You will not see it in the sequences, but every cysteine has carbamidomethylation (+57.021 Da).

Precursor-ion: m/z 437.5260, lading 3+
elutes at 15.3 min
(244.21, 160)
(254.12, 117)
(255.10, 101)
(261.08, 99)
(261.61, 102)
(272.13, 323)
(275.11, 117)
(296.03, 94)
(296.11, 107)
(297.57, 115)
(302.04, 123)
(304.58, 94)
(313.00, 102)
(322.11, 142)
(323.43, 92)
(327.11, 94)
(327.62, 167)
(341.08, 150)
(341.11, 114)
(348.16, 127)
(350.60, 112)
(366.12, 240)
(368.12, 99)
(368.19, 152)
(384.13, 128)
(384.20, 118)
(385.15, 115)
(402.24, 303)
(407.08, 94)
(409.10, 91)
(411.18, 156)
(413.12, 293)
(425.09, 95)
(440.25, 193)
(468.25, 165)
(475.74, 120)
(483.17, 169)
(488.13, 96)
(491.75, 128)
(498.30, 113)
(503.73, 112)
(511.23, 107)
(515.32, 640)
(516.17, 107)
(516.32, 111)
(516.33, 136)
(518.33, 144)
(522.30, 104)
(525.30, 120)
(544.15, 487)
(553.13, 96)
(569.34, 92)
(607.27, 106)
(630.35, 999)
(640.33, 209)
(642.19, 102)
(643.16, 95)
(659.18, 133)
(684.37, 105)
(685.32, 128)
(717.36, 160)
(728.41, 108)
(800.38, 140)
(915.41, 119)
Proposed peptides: {"HMDCHDLLNR": "99%"}
Chemical formula: C52H83N19O17S2
Calculated monoisotopic mass: 1309.5656 Da
Mass error: -7.2 ppm
Intensity explained: 36%
Bonds covered: 6 of 9
Precursor neutral mass: 1309.556 Da
Termini: one end was not made by the enzyme
Annotated peaks:
- 402.24: y3
- 515.32: y4
- 630.35: y5
- 384.20: y6 2+
- 348.16: y8 3+
- 384.13: b3
- 544.15: b4
- 341.11: b5 2+
- 272.13: y2-NH3
- 498.30: y4-NH3
- 366.12: b3-H2O
- 516.17: a4

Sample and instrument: Digested with trypsin. The experiment used timsTOF Pro as its mass spectrometer.